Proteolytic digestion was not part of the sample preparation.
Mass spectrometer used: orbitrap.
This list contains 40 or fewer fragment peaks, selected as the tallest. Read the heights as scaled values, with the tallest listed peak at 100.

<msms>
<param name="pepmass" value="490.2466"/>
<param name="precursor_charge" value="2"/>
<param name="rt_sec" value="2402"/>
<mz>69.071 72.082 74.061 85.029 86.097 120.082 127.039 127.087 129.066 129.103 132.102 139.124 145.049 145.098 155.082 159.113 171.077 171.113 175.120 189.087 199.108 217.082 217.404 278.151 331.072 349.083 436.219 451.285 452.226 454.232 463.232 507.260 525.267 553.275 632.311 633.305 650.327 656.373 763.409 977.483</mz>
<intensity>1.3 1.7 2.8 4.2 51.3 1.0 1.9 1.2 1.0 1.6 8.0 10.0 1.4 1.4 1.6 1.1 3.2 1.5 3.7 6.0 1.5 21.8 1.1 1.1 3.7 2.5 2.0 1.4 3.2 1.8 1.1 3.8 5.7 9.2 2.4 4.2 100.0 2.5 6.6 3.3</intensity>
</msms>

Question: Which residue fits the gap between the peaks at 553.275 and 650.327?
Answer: A gap of 97.052 fits proline (P), residue mass 97.053.

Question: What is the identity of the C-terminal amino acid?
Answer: R (arginine).

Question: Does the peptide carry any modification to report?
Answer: The answer is no.

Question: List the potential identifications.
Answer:
  TDIPTYNR: confident

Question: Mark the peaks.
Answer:
74.061  a1
86.097  immonium L/I
171.113  internal PT-CO
175.120  y1
189.087  a2
199.108  internal PT
217.082  b2
452.226  y3
553.275  y4
632.311  y5-H2O
633.305  y5-NH3
650.327  y5
763.409  y6

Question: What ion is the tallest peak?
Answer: m/z 650.327, ion y5, the last 5 residues (PTYNR), charge 1+.